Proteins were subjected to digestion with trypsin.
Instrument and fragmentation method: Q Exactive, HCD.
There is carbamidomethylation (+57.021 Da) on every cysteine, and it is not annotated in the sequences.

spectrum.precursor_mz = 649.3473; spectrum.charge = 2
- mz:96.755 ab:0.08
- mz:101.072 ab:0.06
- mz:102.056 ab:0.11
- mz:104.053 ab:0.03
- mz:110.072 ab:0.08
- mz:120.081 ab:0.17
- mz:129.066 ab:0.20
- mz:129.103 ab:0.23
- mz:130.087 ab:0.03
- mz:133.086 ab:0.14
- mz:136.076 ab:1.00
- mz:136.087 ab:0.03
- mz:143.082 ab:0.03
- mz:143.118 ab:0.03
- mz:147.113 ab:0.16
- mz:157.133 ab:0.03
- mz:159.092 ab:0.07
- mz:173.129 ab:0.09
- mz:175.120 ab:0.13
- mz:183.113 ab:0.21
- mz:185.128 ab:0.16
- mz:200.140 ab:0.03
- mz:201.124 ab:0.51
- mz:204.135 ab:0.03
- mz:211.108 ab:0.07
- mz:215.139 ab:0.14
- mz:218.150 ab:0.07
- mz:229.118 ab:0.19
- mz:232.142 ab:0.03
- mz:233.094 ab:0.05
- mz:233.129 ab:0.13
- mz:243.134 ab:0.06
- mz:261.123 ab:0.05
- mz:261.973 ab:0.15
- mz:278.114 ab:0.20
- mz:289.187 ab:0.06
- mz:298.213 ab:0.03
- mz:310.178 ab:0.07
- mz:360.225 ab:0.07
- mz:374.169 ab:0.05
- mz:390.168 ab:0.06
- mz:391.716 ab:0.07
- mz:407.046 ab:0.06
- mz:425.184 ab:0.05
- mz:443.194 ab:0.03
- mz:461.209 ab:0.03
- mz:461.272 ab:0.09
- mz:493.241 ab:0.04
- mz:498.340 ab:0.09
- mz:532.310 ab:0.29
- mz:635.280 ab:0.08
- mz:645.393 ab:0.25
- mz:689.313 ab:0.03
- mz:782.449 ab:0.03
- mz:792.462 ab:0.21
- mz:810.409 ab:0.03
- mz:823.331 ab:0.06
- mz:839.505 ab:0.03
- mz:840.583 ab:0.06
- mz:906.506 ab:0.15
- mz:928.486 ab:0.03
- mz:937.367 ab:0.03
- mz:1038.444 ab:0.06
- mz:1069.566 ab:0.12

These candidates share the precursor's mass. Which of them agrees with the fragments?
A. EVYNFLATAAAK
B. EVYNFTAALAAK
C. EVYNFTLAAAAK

Select A (EVYNFLATAAAK).

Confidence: high, 90%
Assignments: {"136.076": "Y immonium", "201.124": "a2", "532.310": "y6", "645.393": "y7", "129.103": "y1-H2O", "792.462": "y8", "278.114": "int YN", "229.118": "b2", "120.081": "F immonium", "147.113": "y1", "185.128": "int LA", "906.506": "y9", "1069.566": "y10", "102.056": "a1", "461.272": "y5", "635.280": "b5-H2O", "218.150": "y2", "211.108": "b2-H2O", "360.225": "y4", "289.187": "y3", "425.184": "int YNF", "374.169": "b3-H2O", "157.133": "int LA-CO", "130.087": "y1-NH3", "200.140": "y2-H2O", "143.082": "int AA"}